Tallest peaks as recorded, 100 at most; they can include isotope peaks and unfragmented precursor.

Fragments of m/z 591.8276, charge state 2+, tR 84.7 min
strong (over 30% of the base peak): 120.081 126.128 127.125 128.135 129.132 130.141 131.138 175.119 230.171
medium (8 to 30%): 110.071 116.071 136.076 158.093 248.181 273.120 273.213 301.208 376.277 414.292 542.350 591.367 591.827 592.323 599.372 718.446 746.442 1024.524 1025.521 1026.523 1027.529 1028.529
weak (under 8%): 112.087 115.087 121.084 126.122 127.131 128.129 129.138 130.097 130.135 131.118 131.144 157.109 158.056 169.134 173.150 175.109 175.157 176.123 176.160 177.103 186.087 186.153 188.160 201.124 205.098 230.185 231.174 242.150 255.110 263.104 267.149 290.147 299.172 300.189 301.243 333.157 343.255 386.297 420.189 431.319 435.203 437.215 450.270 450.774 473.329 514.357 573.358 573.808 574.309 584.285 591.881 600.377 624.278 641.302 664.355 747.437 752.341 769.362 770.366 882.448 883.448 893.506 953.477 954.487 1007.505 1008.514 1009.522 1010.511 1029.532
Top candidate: [TMT6plex]-ALQGFFDR (99%)
Molecular formula: C52[13C]4H84N13[15N]O14 | Calculated mass: 1181.6396 Da | Precursor error: +0.9 ppm | Intensity explained: 79% | From protein: Kanadaptin (SLC4A1AP, Q9BWU0) | Protein's organism: Homo sapiens | Measured neutral mass: 1181.641 Da | Order taken from the database: none
Fragment matches:
* 112.087 = R-NH3 immonium
* 120.081 = F immonium
* 121.084 = F immonium isotope
* 126.122 = tag reporter
* 126.128 = tag reporter
* 127.125 = tag reporter
* 127.131 = tag reporter
* 128.129 = tag reporter
* 128.135 = tag reporter
* 129.132 = tag reporter
* 129.138 = tag reporter
* 130.135 = tag reporter
* 130.141 = tag reporter
* 131.138 = tag reporter
* 131.144 = tag reporter
* 157.109 = y1-H2O
* 158.093 = y1-NH3
* 175.119 = y1
* 176.123 = y1 isotope
* 177.103 = internal GF-CO
* 186.087 = internal QG
* 205.098 = internal GF
* 230.171 = whole tag
* 231.174 = whole tag isotope
* 242.150 = internal LQ
* 263.104 = internal FD
* 273.120 = y2-NH3
* 273.213 = a1
* 290.147 = y2
* 299.172 = internal LQG
* 301.208 = b1
* 333.157 = internal QGF
* 386.297 = a2
* 414.292 = b2
* 420.189 = y3-NH3
* 437.215 = y3
* 514.357 = a3
* 542.350 = b3
* 584.285 = y4
* 591.827 = p++
* 592.323 = p++ isotope
* 599.372 = b4
* 600.377 = b4 isotope
* 624.278 = y5-NH3
* 641.302 = y5
* 718.446 = a5
* 746.442 = b5
* 752.341 = y6-NH3
* 769.362 = y6
* 770.366 = y6 isotope
* 882.448 = y7
* 883.448 = y7 isotope
* 893.506 = b6

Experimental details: Source species: Homo sapiens. Sample details: strain: HUDEP2; material: cells; mixed conditions: wild type and HBB knockout. Cleavage enzyme: trypsin. The mass spectrometer used was LTQ Orbitrap, with HCD as the fragmentation method.